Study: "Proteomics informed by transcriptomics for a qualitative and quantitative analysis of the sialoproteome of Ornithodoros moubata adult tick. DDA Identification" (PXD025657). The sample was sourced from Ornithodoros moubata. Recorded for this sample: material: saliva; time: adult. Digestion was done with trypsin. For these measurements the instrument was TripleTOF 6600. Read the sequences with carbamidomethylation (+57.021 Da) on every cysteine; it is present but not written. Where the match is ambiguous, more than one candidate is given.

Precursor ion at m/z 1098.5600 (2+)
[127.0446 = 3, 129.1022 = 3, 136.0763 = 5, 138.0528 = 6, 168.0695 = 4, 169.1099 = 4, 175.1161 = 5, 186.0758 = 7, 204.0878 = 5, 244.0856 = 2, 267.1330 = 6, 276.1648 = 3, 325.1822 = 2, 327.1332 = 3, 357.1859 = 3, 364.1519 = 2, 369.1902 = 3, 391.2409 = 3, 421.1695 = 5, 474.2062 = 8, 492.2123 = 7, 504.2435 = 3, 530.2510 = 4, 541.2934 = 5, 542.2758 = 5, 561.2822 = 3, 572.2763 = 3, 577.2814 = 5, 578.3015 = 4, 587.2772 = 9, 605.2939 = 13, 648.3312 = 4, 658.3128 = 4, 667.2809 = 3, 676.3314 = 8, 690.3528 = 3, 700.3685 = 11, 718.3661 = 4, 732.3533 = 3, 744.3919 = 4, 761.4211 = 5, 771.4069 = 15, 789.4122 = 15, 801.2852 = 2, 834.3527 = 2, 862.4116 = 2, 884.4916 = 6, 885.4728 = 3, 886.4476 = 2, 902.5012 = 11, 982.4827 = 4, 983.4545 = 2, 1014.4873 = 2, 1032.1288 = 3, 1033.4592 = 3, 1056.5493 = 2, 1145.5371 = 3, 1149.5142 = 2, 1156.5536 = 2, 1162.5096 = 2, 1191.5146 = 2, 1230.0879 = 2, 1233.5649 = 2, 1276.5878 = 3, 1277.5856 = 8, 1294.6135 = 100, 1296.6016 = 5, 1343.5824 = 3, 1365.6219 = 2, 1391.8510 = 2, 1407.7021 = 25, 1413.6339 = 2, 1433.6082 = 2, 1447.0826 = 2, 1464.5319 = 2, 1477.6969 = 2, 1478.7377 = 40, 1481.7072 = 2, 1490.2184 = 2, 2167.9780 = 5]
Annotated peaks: immonium Y (136.0763), y1+ (175.1161), b3+ (364.1519), b4+ (421.1695), b5-H2O+ (474.2062), b5+ (492.2123), b6-H2O+ (587.2772), b6+ (605.2939), b7-H2O+ (700.3685), b7+ (718.3661), a8+ (761.4211), b8-H2O+ (771.4069), b8+ (789.4122), b9-H2O+ (884.4916), b9+ (902.5012), y8+ (982.4827), y11-H2O+ (1276.5878), y11-NH3+ (1277.5856), y11+ (1294.6135), y12+ (1407.7021), y13+ (1478.7377)
Best hit: TFDGALIALPNTNCYSVLAR, high, 90%
Chemical formula: C97H154N26O30S; Theoretical neutral mass: 2195.1045 Da; Precursor mass error: +0.4 ppm; Share of listed intensity explained: 61%; Bonds covered: 9 of 19; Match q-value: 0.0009; Species: Ornithodoros moubata; Neutral mass: 2195.105 Da